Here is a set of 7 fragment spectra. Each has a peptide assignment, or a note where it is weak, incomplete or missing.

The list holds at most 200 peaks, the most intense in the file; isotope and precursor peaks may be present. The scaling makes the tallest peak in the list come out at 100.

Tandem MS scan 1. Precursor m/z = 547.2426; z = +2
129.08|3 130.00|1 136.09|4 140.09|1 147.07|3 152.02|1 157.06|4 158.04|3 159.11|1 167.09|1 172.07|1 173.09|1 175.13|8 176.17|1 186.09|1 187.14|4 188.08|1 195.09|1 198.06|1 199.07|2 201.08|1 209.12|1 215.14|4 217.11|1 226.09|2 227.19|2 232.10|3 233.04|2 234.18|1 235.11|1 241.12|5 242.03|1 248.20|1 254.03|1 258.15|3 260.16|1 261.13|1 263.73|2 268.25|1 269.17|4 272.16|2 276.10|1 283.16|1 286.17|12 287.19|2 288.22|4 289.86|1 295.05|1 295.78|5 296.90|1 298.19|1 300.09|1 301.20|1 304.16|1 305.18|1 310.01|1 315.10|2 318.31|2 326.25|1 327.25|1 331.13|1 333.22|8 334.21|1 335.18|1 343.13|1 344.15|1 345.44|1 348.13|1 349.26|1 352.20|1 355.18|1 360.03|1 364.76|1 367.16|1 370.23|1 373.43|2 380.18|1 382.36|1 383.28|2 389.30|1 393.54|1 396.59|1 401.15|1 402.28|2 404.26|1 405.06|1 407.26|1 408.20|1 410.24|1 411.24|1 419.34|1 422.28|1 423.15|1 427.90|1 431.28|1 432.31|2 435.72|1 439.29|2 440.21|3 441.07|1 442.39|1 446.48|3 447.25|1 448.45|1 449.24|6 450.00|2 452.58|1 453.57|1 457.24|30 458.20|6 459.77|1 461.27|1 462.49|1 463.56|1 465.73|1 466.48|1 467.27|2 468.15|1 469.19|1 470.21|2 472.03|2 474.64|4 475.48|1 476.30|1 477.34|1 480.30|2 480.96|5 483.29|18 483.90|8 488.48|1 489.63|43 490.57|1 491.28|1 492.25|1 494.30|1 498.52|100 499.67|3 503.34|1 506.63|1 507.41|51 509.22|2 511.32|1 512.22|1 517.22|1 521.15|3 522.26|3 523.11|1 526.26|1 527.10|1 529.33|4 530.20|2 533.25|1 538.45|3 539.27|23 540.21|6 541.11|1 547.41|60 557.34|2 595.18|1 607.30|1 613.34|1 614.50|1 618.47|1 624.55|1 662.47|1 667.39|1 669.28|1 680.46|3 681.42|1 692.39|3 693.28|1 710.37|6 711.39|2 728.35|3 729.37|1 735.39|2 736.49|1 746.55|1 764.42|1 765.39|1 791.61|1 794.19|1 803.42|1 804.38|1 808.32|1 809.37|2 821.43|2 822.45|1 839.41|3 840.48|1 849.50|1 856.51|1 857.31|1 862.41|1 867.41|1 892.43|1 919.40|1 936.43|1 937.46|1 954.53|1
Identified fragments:
- 175.13: y1
- 232.10: y2
- 457.24: y4
- 286.17: b2
- 157.06: y1-H2O
- 215.14: y2-NH3
- 439.29: y4-H2O
- 440.21: y4-NH3
- 710.37: y7-H3PO4
- 839.41: y8-H3PO4
- 269.17: b2-NH3
- 539.27: b5-H3PO4
- 821.43: b8-H3PO4
- 129.08: a1
- 258.15: a2
- 498.52: precursor-H3PO4++
- 441.07: y4-NH3 isotope
- 458.20: y4 isotope
- 540.21: b5-H3PO4 isotope
- 711.39: y7-H3PO4 isotope
- 822.45: b8-H3PO4 isotope
- 840.48: y8-H3PO4 isotope
What it could be:
  REPSS[Phospho]PQGR, secure
Mods: phosphorylation on S5 | Intensity explained: 36% | Cleavages seen: 4 of 8 | Protein: MAP kinase-activating death domain protein (Madd, Q80U28) | Taxon: Mus musculus | Neutral mass: 1092.471 Da

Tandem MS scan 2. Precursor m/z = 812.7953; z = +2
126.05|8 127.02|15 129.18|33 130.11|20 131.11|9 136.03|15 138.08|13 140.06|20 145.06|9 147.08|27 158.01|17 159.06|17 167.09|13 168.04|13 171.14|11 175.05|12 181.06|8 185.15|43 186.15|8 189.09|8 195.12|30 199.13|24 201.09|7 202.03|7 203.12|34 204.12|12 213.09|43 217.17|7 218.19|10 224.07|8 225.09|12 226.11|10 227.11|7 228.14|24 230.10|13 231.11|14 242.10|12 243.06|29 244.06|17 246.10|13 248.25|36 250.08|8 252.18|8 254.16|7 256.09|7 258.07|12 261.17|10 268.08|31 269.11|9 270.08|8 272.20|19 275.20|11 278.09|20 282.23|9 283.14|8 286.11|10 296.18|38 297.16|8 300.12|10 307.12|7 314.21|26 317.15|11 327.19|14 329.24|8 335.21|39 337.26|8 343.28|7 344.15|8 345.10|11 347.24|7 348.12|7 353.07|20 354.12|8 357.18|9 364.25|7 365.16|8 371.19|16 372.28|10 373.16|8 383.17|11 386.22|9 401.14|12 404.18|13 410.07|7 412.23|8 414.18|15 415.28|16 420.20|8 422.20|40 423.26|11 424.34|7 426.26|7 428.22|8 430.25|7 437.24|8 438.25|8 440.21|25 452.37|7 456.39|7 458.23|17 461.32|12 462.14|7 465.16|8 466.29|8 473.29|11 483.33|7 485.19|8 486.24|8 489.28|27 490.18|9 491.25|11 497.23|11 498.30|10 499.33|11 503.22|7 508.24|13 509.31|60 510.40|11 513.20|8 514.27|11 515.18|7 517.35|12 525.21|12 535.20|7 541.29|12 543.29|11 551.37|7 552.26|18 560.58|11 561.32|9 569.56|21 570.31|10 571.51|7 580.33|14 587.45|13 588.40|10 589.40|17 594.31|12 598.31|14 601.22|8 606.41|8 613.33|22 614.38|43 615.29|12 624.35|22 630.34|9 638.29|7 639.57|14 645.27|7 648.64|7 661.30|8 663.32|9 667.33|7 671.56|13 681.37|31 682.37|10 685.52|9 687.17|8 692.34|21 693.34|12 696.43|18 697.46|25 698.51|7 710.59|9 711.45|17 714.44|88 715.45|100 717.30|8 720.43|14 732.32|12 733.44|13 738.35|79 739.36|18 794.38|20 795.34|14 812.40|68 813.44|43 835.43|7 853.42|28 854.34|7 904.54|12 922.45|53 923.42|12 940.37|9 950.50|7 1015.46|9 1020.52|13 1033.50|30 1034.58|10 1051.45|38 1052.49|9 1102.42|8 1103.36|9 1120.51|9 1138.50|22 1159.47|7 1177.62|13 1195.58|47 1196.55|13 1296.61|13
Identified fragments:
- 147.08: y1
- 248.25: y2
- 335.21: y3
- 422.20: y4
- 509.31: y5
- 624.35: y6
- 681.37: y7
- 738.35: y8
- 853.42: y9
- 231.11: b2
- 129.18: y1-H2O
- 491.25: y5-H2O
- 663.32: y7-H2O
- 835.43: y9-H2O
- 922.45: y10-H3PO4
- 1051.45: y11-H3PO4
- 1138.50: y12-H3PO4
- 1195.58: y13-H3PO4
- 1296.61: y14-H3PO4
- 213.09: b2-H2O
- 314.21: b3-H2O
- 371.19: b4-H2O
- 458.23: b5-H2O
- 203.12: a2
- 423.26: y4 isotope
- 510.40: y5 isotope
- 682.37: y7 isotope
- 739.36: y8 isotope
- 854.34: y9 isotope
- 923.42: y10-H3PO4 isotope
- 1052.49: y11-H3PO4 isotope
- 1196.55: y13-H3PO4 isotope
What it could be:
  ETTGSES[Phospho]DGGDSSSTK, probable
  ETTGS[Phospho]ESDGGDSSSTK, outside chance
Same sequence; the site is what is uncertain.
Mods: phosphorylation on S7 | Intensity explained: 27% | Cleavages seen: 10 of 15 | Protein: SH3 domain-containing kinase-binding protein 1 (Sh3kbp1, Q8R550) | Taxon: Mus musculus | Neutral mass: 1623.576 Da

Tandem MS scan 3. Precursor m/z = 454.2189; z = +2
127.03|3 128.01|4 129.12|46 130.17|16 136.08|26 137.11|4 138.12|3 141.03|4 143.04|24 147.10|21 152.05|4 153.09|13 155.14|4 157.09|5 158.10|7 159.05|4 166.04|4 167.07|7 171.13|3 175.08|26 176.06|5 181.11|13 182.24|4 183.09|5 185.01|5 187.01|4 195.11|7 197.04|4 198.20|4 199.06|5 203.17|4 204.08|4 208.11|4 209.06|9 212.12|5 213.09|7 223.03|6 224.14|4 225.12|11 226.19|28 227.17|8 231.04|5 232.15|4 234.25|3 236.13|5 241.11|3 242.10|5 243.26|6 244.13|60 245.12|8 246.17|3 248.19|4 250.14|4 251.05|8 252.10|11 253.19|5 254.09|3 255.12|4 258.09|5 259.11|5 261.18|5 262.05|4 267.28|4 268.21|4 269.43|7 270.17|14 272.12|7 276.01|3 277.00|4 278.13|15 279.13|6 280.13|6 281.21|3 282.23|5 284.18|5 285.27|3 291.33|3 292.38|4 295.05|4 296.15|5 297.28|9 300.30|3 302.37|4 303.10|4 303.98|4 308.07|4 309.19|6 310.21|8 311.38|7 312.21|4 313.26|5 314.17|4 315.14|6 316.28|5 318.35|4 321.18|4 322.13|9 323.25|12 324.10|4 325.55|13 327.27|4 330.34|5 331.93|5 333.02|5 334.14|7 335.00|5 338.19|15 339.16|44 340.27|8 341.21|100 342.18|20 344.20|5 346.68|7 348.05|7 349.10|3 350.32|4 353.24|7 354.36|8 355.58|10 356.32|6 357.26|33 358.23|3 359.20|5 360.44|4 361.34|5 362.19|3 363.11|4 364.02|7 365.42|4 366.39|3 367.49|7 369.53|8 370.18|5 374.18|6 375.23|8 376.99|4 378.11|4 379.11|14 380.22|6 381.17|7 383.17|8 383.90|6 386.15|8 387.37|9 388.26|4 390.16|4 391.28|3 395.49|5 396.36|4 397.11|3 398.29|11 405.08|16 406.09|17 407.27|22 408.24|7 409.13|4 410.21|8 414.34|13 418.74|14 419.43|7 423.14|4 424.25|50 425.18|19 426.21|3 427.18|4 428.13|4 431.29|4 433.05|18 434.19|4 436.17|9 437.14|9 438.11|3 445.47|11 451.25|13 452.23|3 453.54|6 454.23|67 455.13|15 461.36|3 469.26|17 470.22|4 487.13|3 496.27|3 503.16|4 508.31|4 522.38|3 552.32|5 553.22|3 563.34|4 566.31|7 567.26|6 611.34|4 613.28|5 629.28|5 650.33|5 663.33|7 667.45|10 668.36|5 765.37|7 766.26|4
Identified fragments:
- 147.10: y1
- 244.13: y2
- 354.36: b3
- 129.12: y1-H2O
- 327.27: y3-H3PO4
- 341.21: y6-H3PO4++
- 209.06: b2-NH3
- 566.31: b5-H3PO4
- 663.33: b6-H3PO4
- 226.19: b2 or y2-H2O
- 445.47: precursor-H2O++
What it could be:
  QPKET[Phospho]PK, outside chance
  QPLS[Phospho]GTPK, outside chance
  QPLSGT[Phospho]PK, outside chance
  PKPSS[Phospho]SPK, outside chance
Neutral mass: 906.423 Da

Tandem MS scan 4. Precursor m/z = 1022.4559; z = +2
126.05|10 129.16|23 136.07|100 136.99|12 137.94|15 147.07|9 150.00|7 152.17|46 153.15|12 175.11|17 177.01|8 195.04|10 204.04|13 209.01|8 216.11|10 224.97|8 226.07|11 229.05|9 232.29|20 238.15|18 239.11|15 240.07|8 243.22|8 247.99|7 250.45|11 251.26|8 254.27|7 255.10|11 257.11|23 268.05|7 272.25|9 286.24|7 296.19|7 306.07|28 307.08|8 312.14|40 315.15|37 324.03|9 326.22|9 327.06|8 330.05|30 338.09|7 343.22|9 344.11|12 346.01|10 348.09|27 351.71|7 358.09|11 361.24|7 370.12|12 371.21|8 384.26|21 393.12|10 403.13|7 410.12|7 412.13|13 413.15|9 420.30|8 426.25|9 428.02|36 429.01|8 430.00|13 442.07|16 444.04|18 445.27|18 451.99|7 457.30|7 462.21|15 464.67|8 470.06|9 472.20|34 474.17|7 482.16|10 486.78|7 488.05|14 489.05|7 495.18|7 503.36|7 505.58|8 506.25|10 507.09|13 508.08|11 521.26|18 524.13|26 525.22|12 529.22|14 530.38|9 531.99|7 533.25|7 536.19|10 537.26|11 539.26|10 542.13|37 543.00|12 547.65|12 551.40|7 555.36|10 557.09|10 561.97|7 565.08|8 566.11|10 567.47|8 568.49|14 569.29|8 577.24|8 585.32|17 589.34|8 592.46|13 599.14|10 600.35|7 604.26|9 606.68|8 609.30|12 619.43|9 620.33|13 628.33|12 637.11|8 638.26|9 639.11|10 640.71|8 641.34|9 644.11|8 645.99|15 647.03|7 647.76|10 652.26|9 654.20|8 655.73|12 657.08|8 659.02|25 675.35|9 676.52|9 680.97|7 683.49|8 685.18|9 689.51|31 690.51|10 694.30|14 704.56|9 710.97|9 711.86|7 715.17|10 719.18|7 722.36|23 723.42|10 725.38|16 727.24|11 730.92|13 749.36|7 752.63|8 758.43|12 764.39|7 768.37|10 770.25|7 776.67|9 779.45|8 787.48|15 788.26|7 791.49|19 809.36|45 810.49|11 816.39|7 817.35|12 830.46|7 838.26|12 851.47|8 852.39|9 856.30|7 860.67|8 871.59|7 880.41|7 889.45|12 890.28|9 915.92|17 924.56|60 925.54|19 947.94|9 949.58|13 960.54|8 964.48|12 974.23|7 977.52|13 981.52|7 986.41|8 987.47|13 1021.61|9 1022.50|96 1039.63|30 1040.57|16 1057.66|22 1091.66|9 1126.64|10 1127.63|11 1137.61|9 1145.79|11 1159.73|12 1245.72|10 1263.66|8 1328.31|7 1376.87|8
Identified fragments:
- 147.07: y1
- 315.15: y3
- 482.16: y4
- 619.43: y5
- 787.48: y7
- 216.11: b2
- 344.11: b3
- 472.20: b4
- 585.32: b5
- 722.36: b6
- 809.36: b7
- 977.52: b9
- 384.26: y4-H3PO4
- 521.26: y5-H3PO4
- 689.51: y7-H3PO4
- 770.25: y7-NH3
- 856.30: y8-H3PO4
- 1137.61: y11-H3PO4
- 326.22: b3-H2O
- 889.45: b8-NH3
- 960.54: b9-NH3
- 816.39: b15-H3PO4++
- 694.30: a6
- 690.51: y7-H3PO4 isotope
- 723.42: b6 isotope
- 810.49: b7 isotope
What it could be:
  SQQQLHSPALS[Phospho]PAHS[Phospho]PAK, favoured
  SQQQLHS[Phospho]PALSPAHS[Phospho]PAK, outside chance
Same sequence; the site is what is uncertain.
Protein: Protein bassoon (Bsn, O88737) | Taxon: Mus musculus | Neutral mass: 2042.897 Da

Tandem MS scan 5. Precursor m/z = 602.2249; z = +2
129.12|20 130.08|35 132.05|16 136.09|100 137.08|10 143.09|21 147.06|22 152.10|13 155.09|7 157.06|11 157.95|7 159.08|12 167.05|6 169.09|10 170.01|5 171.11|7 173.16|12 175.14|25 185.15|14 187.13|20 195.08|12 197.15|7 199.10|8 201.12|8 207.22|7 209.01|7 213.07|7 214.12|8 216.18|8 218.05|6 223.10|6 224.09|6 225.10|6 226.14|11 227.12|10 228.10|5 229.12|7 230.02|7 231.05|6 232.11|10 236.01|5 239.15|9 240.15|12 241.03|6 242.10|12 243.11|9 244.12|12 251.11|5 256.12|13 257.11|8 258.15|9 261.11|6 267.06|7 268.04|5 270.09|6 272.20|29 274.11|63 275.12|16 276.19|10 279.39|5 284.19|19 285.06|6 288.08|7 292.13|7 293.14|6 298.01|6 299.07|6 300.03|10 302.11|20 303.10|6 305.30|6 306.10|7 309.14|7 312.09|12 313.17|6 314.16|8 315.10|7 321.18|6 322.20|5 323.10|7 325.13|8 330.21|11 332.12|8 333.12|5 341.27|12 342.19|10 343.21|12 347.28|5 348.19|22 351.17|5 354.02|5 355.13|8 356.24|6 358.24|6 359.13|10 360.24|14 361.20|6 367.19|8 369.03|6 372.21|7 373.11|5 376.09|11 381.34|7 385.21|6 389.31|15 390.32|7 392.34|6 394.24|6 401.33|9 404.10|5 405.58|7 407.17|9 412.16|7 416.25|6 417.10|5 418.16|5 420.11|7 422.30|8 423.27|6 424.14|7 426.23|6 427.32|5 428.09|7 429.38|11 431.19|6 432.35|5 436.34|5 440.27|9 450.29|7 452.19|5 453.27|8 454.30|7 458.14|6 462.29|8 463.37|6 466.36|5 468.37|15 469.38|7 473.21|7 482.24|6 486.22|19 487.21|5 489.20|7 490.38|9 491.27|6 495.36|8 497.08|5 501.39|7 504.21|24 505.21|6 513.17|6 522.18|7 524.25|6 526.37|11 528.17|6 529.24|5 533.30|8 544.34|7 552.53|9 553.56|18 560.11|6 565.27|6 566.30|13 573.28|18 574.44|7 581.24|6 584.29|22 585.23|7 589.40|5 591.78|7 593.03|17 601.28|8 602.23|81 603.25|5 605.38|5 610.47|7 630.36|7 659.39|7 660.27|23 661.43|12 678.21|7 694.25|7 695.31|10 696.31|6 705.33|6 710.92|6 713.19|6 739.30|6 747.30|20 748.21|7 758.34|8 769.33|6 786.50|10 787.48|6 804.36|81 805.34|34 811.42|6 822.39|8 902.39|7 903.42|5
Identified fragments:
- 175.14: y1
- 232.11: y2
- 360.24: y3
- 504.21: y5
- 758.34: y7
- 302.11: b2
- 359.13: b3
- 157.06: y1-H2O
- 343.21: y3-NH3
- 573.28: y6-H3PO4
- 660.27: y7-H3PO4
- 747.30: y8-H3PO4
- 804.36: y9-H3PO4
- 284.19: b2-H2O
- 341.27: b3-H2O
- 274.11: a2
- 159.08: imm W
- 574.44: y6-H3PO4 isotope
- 661.43: y7-H3PO4 isotope
- 748.21: y8-H3PO4 isotope
- 805.34: y9-H3PO4 isotope
What it could be:
  DWGSSS[Phospho]GSQGR, uncertain
  DWGSSSGS[Phospho]QGR, outside chance
  DWGSS[Phospho]SGSQGR, outside chance
  DWGS[Phospho]SSGSQGR, outside chance
Same sequence; the site is what is uncertain.
Protein: Disks large homolog 4 (Dlg4, Q62108) | Taxon: Mus musculus | Neutral mass: 1202.435 Da

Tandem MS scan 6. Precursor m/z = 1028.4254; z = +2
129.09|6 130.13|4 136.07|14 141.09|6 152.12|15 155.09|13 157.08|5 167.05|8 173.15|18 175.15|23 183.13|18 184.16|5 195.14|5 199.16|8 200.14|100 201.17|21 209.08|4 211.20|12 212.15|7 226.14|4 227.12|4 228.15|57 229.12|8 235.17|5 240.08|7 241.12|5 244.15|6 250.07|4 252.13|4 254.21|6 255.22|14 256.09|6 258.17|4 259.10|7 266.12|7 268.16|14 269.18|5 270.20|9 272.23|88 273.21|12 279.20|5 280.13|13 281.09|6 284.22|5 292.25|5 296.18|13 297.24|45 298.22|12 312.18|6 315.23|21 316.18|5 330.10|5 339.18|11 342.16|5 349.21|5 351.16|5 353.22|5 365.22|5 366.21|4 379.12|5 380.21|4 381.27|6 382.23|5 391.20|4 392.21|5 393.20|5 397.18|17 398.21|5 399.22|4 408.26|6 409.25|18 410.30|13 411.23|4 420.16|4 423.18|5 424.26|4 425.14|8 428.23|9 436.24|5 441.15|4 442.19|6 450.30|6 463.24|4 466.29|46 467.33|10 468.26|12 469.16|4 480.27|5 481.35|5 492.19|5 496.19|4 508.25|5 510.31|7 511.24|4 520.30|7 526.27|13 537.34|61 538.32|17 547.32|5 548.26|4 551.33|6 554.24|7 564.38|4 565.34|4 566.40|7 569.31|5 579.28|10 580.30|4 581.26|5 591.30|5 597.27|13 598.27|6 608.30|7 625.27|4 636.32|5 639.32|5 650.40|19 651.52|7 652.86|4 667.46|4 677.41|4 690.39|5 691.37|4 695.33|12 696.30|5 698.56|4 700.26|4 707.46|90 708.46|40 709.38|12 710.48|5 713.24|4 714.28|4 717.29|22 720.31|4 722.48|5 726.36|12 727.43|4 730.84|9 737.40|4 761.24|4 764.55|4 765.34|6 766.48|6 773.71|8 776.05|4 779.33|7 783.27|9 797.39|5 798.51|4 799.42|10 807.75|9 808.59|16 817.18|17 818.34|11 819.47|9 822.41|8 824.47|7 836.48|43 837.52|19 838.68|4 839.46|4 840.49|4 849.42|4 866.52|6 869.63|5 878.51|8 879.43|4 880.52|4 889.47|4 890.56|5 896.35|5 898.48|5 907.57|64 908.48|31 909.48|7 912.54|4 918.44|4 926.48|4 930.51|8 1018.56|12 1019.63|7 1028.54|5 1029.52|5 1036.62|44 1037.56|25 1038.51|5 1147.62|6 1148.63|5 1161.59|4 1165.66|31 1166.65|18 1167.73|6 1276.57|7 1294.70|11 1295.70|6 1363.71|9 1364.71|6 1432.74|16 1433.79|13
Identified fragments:
- 175.15: y1
- 272.23: y2
- 409.25: y3
- 466.29: y4
- 537.34: y5
- 650.40: y6
- 707.46: y7
- 836.48: y8
- 907.57: y9
- 1036.62: y10
- 1165.66: y11
- 1294.70: y12
- 228.15: b2
- 315.23: b3
- 428.23: b4
- 254.21: y2-H2O
- 255.22: y2-NH3
- 392.21: y3-NH3
- 520.30: y5-NH3
- 690.39: y7-NH3
- 889.47: y9-H2O
- 1018.56: y10-H2O
- 1147.62: y11-H2O
- 1363.71: y13-H3PO4
- 211.20: b2-NH3
- 297.24: b3-H2O
- 200.14: a2
- 467.33: y4 isotope
- 538.32: y5 isotope
- 651.52: y6 isotope
- 708.46: y7 isotope
- 837.52: y8 isotope
- 908.48: y9 isotope
- 1037.56: y10 isotope
- 1166.65: y11 isotope
- 1295.70: y12 isotope
- 1364.71: y13-H3PO4 isotope
What it could be:
  NISLS[Phospho]S[Phospho]EEEAEGLAGHPR, secure
Mods: phosphorylation on S5 and phosphorylation on S6 | Intensity explained: 48% | Cleavages seen: 15 of 17 | Protein: Rab-like protein 6 (Rabl6, Q5U3K5) | Taxon: Mus musculus | Neutral mass: 2054.836 Da

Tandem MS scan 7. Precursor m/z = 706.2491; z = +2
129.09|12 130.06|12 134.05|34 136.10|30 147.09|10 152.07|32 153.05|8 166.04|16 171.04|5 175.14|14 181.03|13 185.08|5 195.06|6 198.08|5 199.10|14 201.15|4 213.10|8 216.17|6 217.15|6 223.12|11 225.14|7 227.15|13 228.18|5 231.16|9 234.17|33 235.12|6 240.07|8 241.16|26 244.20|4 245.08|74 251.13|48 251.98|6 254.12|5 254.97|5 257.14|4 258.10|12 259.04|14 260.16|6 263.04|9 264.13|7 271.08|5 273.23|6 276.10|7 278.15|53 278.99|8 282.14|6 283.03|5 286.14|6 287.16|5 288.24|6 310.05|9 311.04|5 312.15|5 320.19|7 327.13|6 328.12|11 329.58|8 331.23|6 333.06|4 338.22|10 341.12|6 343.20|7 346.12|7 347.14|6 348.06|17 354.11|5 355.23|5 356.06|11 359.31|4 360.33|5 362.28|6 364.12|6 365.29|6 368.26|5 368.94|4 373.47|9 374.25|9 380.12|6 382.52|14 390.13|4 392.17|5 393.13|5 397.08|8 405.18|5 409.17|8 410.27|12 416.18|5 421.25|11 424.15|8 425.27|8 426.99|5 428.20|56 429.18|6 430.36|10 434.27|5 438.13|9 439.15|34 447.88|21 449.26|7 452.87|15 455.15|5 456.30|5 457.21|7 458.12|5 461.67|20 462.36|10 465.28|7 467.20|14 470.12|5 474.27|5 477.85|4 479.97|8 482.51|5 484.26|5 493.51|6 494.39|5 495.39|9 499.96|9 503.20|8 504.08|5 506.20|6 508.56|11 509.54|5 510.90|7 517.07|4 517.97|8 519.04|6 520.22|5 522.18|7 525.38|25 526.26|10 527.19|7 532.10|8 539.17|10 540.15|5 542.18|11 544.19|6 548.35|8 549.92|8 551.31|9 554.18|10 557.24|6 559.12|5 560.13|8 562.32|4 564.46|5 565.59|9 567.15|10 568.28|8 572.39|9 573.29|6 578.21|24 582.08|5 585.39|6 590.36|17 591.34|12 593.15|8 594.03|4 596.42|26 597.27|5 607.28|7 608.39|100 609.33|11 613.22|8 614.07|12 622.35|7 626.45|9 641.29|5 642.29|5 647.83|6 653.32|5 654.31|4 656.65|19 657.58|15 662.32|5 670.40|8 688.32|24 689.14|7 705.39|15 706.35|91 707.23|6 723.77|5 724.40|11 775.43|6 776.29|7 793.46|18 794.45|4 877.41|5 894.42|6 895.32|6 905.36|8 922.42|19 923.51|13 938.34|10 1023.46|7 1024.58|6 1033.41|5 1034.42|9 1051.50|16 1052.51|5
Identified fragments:
- 134.05: y1
- 263.04: y2
- 392.17: y3
- 688.32: y5
- 251.13: b2
- 338.22: b3
- 467.20: b4
- 596.42: b5
- 724.40: b6
- 590.36: y5-H3PO4
- 320.19: b3-H2O
- 449.26: b4-H2O
- 793.46: b7-H3PO4
- 922.42: b8-H3PO4
- 1051.50: b9-H3PO4
- 223.12: a2
- 597.27: b5 isotope
- 689.14: y5 isotope
- 794.45: b7-H3PO4 isotope
- 923.51: b8-H3PO4 isotope
- 1052.51: b9-H3PO4 isotope
What it could be:
  IHSEEQS[Phospho]EEED, secure
Mods: phosphorylation on S7 | Intensity explained: 14% | Cleavages seen: 8 of 10 | Protein: Zinc finger protein 37 (Zfp37, P17141) | Taxon: Mus musculus | Neutral mass: 1410.484 Da

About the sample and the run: Sample source (organism): Mus musculus. Recorded on Orbitrap Fusion Lumos. Expect fragment mass errors of up to 0.5 m/z.